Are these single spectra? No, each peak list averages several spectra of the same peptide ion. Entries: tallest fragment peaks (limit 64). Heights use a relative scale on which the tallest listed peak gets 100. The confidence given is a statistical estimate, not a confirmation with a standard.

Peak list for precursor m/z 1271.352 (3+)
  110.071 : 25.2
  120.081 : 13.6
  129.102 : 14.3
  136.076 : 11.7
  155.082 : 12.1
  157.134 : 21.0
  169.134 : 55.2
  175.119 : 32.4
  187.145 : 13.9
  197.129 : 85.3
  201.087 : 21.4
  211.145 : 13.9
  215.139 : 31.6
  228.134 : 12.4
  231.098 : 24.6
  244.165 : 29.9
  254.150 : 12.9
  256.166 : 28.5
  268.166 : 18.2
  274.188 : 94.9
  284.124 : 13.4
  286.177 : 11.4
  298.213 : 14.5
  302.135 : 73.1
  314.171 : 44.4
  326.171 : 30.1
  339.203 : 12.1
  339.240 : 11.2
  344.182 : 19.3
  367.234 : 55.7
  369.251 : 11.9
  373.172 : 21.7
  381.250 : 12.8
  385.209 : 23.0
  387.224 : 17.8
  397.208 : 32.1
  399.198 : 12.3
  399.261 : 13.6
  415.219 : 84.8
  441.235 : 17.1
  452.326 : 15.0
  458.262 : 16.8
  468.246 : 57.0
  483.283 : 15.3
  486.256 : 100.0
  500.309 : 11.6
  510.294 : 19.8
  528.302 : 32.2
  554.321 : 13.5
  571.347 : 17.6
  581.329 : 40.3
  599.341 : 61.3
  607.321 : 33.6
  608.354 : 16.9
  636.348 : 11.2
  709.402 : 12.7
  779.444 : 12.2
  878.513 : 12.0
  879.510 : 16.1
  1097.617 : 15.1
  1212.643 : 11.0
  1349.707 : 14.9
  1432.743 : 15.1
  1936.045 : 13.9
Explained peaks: 197.129 b2-H2O+; 415.219 b4+; 302.135 TEA internal; 599.341 b6+; 367.234 PVIG internal; 314.171 EAL internal; 581.329 b6-H2O+; 528.302 b5+; 397.208 b4-H2O+; 215.139 b2+; 326.171 b3-H2O+; 244.165 y2+; 256.166 ALA internal; 110.071 immonium H; 385.209 EALA internal; 373.172 VTDG internal; 510.294 b5-H2O+; 344.182 b3+; 387.224 a4+; 571.347 a6+; 608.354 y6+; 879.510 y9+; 1097.617 y11+; 1432.743 y14-CH4SO+; 1349.707 y13+; 298.213 LAI internal; 129.102 y1-H2O+; 187.145 a2+; 120.081 immonium F; 284.124 TEA-H2O internal; 381.250 AIPV internal; 709.402 y7+; 228.134 GIG internal; 369.251 ALAI internal; 500.309 a5+; 339.240 y3-H2O+; 1212.643 y12+
Peptide: ITEALAIPVIGIGAGNVTDGQILVM[Oxidation]HDAFGITGGHIPK, probable, 90%
Mods: oxidation on M25; Elemental formula: C171H279N45O51S; Share of listed intensity explained: 59%; Cleavages seen: 12 of 37; Order taken from the database: I1-T2, I7-M25, A28-F29, G30-I31, G33-I36, P37-K38

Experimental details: Sample origin: Escherichia coli. Dissociation method: HCD.